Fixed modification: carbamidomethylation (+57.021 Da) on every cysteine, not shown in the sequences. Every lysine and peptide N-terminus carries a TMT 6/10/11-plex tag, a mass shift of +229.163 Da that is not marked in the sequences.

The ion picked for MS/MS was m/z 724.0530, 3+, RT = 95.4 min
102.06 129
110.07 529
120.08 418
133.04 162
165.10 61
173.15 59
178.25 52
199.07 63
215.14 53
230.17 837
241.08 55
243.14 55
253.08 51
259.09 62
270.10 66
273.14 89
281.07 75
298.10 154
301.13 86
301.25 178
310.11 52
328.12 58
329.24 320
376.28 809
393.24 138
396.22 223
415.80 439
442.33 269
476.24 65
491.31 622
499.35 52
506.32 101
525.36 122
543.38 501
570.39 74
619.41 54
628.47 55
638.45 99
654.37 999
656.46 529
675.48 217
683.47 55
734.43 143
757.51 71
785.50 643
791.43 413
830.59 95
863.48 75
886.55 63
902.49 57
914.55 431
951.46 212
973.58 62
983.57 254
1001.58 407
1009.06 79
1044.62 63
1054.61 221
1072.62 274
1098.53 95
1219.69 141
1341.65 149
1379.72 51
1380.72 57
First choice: VLTLEESAFCHYDK (very strong)
Molecular formula: C92[13C]8H154N20[15N]2O29S; Calculated mass: 2169.1182 Da; Precursor mass error: +8.7 ppm; Matched intensity: 83%; Bonds covered: 13 of 13; Protein: Formylmethanofuran dehydrogenase subunit E region (Dhaf_2992, B8FYU2); Residues: 130-143; Observed mass: 2169.137 Da
Peak identities:
| m/z | ion |
|---|---|
| 654.37 | y3 |
| 230.17 | whole tag |
| 376.28 | y1 |
| 785.50 | b5 |
| 491.31 | y2 |
| 110.07 | imm(H) |
| 656.46 | b4 |
| 543.38 | b3 |
| 914.55 | b6 |
| 120.08 | imm(F) |
| 791.43 | y4 |
| 1001.58 | b7 |
| 329.24 | b1 |
| 1072.62 | b8 |
| 442.33 | b2 |
| 983.57 | b7-H2O |
| 396.22 | y4++ |
| 1054.61 | b8-H2O |
| 951.46 | y5 |
| 301.25 | a1 |
| 133.04 | imm(C(cam)) |
| 298.10 | internal-CH |
| 1219.69 | b9 |
| 102.06 | imm(E) |
| 525.36 | b3-H2O |
| 638.45 | b4-H2O |
| 1098.53 | y6 |
| 273.14 | internal-HY-CO |
| 301.13 | internal-HY |
| 757.51 | a5 |
| 270.10 | internal-CH-CO |
| 476.24 | y5++ |
| 886.55 | a6 |
| 1044.62 | a8 |
| 973.58 | a7 |
| 259.09 | internal-EE |
| 1380.72 | b10 isotope |
| 241.08 | internal-EE-H2O |
| 628.47 | a4 |
| 243.14 | internal-LE |
| 215.14 | internal-LT |
| 1379.72 | b10 |

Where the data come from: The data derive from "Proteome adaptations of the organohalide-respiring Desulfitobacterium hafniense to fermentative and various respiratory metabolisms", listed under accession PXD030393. The sample derives from Desulfitobacterium hafniense DCB-2. Recorded for this sample: strain: DCB-2; material: cells; extract: OFF-Gel peptide fraction; fraction: 02. Protease used: trypsin. Spectra were recorded on Orbitrap Fusion Lumos using HCD fragmentation.